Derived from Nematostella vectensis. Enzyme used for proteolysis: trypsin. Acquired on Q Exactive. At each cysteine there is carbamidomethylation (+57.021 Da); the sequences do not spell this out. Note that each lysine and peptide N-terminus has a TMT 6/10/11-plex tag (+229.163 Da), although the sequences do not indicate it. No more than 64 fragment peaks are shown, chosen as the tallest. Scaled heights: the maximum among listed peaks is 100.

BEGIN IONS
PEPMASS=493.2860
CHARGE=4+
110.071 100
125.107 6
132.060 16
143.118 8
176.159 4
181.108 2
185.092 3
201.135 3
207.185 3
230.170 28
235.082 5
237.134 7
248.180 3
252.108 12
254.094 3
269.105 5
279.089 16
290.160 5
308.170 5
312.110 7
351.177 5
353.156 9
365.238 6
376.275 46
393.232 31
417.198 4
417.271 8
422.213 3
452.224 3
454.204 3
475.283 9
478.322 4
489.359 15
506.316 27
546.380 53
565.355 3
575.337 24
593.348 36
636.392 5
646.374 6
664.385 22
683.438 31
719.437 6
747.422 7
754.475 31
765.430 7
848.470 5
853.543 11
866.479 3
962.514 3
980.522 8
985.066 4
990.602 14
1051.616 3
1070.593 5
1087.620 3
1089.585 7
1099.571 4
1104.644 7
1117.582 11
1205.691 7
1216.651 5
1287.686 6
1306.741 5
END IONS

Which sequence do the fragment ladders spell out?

Neutral precursor mass: 1969.115 Da, from m/z 493.2860 at charge 4+.

y ladder (C-terminus first), start = water + proton (19.018):
y1 376.275: +357.257 = K(+229.16)
y2 489.359: +113.084 = L/I
y3 546.380: +57.021 = G
y4 683.438: +137.058 = H
y5 754.475: +71.037 = A
y6 853.543: +99.068 = V
y7 990.602: +137.059 = H
y8 1104.644: +114.042 = N
y9 1205.691: +101.047 = T
y10 1306.741: +101.050 = T
Beyond the last y ion, up to the whole peptide (MH+): 663.38 = a gap of unknown composition

Take a proton (1.007) as the start and read the b series from the N-terminus:
b1 393.232: +392.225 = Y with the terminal +229.16
b2 506.316: +113.084 = L/I
b3 593.348: +87.032 = S
b4 664.385: +71.037 = A
b5 765.430: +101.045 = T
b6 866.479: +101.049 = T
b7 980.522: +114.043 = N
b8 1117.582: +137.060 = H
b9 1216.651: +99.069 = V
b10 1287.686: +71.035 = A

Spectrum assigned to YLSATTNHVAHGLK (calc. 1969.115 Da). The steps do not tell L from I, so the letters chosen there are not shown by the ladders.

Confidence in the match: very high
What each peak is: 110.071 imm. H, 230.170 intact tag, 237.134 int HV, 252.108 int NH, 308.170 int HVA, 351.177 int NHV, 353.156 int TNH, 365.238 a1, 376.275 y1, 393.232 b1, 422.213 int NHVA, 452.224 int TNHV, 454.204 int TTNH, 478.322 a2, 489.359 y2, 506.316 b2, 546.380 y3, 565.355 a3, 575.337 b3-H2O, 593.348 b3, 636.392 a4, 646.374 b4-H2O, 664.385 b4, 683.438 y4, 747.422 b5-H2O, 754.475 y5, 765.430 b5, 848.470 b6-H2O, 853.543 y6, 866.479 b6, 962.514 b7-H2O, 980.522 b7, 990.602 y7, 1087.620 y8-NH3, 1089.585 a8, 1099.571 b8-H2O, 1104.644 y8, 1117.582 b8, 1205.691 y9, 1216.651 b9, 1287.686 b10, 1306.741 y10